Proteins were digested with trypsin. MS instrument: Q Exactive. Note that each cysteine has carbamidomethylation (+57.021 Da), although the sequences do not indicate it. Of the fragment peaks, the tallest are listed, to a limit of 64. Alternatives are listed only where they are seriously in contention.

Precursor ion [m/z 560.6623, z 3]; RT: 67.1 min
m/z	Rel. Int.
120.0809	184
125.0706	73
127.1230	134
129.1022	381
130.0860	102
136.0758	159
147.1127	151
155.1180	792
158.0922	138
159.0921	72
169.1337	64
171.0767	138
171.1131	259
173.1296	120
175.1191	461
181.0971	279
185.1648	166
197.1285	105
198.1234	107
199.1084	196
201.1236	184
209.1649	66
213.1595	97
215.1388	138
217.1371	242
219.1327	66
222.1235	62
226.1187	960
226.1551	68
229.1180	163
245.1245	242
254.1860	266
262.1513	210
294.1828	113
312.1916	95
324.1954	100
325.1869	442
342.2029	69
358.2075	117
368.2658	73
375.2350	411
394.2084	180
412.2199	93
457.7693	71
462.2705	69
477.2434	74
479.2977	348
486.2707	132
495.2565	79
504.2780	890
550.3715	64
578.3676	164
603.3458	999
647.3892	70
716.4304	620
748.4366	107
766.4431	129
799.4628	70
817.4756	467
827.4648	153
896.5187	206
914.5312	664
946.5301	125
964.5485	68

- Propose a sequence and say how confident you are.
  (+26.02)-KVPQVSTPTLVEISR
Match probability: 85%
Could also be: none of these, probability 15%

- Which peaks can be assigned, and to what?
  175.1191 is y1 | 262.1513 is y2 | 375.2350 is y3 | 504.2780 is y4 | 603.3458 is y5 | 716.4304 is y6 | 817.4756 is y7 | 914.5312 is y8 | 457.7693 is y8^2 | 155.1180 is b1 | 254.1860 is b2 | 479.2977 is b4 | 578.3676 is b5 | 766.4431 is b7 | 964.5485 is b9 | 158.0922 is y1-NH3 | 245.1245 is y2-NH3 | 358.2075 is y3-NH3 | 486.2707 is y4-H2O | 799.4628 is y7-H2O | 896.5187 is y8-H2O | 462.2705 is b4-NH3 | 647.3892 is b6-H2O | 324.1954 is b6-H2O^2 | 748.4366 is b7-H2O | 946.5301 is b9-H2O | 127.1230 is a1 | 550.3715 is a5 | 169.1337 is int. VP-CO | 171.1131 is int. TP-CO | 173.1296 is int. IS-CO | 181.0971 is int. TP-H2O | 185.1648 is int. LV-CO | 197.1285 is int. VP | 198.1234 is int. PQ-CO | 199.1084 is int. TP | 201.1236 is int. IS | 213.1595 is int. LV | 215.1388 is int. TL | 226.1187 is int. PQ | 229.1180 is int. VE | 294.1828 is int. PTL-H2O | 312.1916 is int. PTL | 325.1869 is int. VPQ | 342.2029 is int. LVE | 412.2199 is int. PQVS

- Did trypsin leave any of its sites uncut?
  The enzyme failed to cut after K1, giving a count of 1.

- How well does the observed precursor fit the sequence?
  The error is +2.0 ppm relative to the theoretical m/z of 560.6612.